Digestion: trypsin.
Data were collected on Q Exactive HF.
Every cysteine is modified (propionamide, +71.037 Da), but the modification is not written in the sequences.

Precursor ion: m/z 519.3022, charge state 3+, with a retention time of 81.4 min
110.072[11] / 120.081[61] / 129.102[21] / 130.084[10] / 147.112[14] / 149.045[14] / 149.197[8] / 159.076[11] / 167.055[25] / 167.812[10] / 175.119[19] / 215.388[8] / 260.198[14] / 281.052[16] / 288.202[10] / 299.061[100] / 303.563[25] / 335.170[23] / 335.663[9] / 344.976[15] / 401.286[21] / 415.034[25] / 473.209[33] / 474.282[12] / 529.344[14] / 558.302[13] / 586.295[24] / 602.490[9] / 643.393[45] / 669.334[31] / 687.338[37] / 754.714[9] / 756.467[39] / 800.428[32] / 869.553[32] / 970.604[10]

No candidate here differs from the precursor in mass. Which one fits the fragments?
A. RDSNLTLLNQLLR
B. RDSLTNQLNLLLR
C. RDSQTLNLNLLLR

RDSNLTLLNQLLR (A).

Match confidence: 0.99
Assignments: y5 = 643.393; y6 = 756.467; b6 = 687.338; b4 = 473.209; y7 = 869.553; b7 = 800.428; b6-H2O = 669.334; b5 = 586.295; b6-H2O(2+) = 335.170; y3 = 401.286; y1 = 175.119; y4 = 529.344; a5 = 558.302; y2 = 288.202; y8 = 970.604; b6-NH3(2+) = 335.663